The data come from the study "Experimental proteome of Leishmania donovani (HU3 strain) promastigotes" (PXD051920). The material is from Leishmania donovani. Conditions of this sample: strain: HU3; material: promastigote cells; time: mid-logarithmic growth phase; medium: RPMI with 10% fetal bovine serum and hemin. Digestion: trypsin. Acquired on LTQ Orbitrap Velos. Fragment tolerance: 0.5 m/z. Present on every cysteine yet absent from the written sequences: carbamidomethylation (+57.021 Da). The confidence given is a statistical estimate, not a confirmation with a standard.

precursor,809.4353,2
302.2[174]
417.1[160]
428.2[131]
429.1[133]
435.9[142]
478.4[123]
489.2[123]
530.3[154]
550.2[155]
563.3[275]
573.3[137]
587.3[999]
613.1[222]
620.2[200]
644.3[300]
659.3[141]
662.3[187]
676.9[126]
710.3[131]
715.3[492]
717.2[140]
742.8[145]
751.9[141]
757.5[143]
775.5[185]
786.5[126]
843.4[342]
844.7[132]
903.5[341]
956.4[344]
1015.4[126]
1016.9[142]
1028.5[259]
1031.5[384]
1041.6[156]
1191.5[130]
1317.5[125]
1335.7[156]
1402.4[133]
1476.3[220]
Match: TVVQYAIQQPSIDR
Match probability: 90%
Close rivals: none found
Elemental formula: C71H116N20O23; Monoisotopic mass: 1616.8522 Da; Bonds covered: 5 of 13; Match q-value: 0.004; Order taken from the database: T1-Q4, Y5-A6, P10-R14
Ions assigned: 428.2 b4, 563.3 a5, 573.3 b5-18, 587.3 y5, 644.3 b6-18, 662.3 b6, 715.3 y6, 757.5 b7-18, 775.5 b7, 843.4 y7, 903.5 b8, 956.4 y8, 1031.5 b9